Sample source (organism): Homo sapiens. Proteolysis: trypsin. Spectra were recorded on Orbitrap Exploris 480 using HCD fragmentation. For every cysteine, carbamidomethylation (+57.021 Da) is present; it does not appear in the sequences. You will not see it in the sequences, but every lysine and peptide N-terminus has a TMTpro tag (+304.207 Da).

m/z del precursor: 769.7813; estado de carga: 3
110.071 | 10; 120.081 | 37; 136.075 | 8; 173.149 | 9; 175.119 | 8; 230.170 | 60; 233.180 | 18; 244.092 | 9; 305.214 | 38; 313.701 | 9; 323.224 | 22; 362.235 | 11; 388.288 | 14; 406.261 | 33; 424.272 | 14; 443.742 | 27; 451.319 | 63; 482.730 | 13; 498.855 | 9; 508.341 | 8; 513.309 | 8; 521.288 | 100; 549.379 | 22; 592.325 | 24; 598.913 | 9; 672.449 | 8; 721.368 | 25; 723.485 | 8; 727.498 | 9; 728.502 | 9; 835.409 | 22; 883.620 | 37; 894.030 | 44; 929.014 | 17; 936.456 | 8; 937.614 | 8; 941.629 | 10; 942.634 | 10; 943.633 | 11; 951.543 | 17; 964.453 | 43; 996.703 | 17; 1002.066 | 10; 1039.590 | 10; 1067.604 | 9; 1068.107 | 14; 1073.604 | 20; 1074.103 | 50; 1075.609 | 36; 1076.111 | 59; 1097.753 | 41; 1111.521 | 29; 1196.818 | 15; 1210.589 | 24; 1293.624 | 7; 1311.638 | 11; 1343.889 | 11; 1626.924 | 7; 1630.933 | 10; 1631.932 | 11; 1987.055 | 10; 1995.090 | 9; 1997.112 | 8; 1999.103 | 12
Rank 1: TN(+0.98)AENEFVTIKK - near certain
Mods: deamidation on N2 | Elemental formula: C85[13C]21H174N18[15N]6O31 | Intensity explained: 56% | Bonds covered: 11 of 11 | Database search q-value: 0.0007 | From protein: Keratin, type II cytoskeletal 1 (KRT1, P04264) | Organism: Homo sapiens | Precursor neutral mass: 2306.322 Da | Order taken from the database: none
Labelled peaks: 120.081 = F immonium, 244.092 = int. EN, 305.214 = intact tag, 406.261 = b1, 451.319 = y1, 498.855 = y3++, 521.288 = b2, 549.379 = y4++, 592.325 = b3, 598.913 = y5++, 672.449 = y6++, 721.368 = b4, 835.409 = b5, 883.620 = y2, 894.030 = y10++, 929.014 = b11++, 936.456 = a6, 951.543 = y11++, 964.453 = b6, 996.703 = y3, 1097.753 = y4, 1111.521 = b7, 1196.818 = y5, 1210.589 = b8, 1293.624 = b9-H2O, 1311.638 = b9, 1343.889 = y6